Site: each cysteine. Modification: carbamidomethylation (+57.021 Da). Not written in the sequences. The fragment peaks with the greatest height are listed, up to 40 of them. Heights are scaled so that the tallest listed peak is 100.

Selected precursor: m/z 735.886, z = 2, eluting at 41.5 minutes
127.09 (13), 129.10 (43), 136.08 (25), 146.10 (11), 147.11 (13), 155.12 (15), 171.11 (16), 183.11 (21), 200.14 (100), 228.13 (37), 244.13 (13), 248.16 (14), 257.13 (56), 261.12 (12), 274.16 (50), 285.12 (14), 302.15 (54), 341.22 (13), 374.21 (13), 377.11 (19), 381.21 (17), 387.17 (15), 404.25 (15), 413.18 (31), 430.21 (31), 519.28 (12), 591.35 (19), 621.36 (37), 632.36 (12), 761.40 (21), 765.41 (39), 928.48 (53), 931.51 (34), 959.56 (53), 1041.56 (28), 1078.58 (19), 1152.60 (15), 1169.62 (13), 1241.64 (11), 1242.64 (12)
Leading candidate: (+26)-QFQIYGSPYLTK (prob. 75%)
Observed mass: 1469.757 Da
Peaks accounted for:
127.09  a1
129.10  y1-18
136.08  immonium Y
147.11  y1
248.16  y2
261.12  PY internal
274.16  a2
285.12  b2-17
302.15  b2
374.21  y7-18^2+
413.18  b3-17
430.21  b3
621.36  y5
765.41  y7
928.48  y8
1041.56  y9
1152.60  y10-17
1169.62  y10

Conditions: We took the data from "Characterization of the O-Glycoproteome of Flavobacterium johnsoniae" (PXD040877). Organism of origin: Flavobacterium johnsoniae UW101. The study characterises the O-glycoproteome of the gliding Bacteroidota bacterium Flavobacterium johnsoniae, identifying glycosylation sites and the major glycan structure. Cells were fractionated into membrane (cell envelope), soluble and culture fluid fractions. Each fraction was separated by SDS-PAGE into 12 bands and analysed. Cells fractionated into membrane, soluble and culture fluid; SDS-PAGE, 12 gel bands excised, in-gel trypsin digestion; label-free LC-MS/MS on Orbitrap Fusion Lumos. Recorded for this sample: strain: UW101; extract: SDS-PAGE gel bands, trypsin digest. The digestion used trypsin. MS/MS acquired on Orbitrap Fusion Lumos.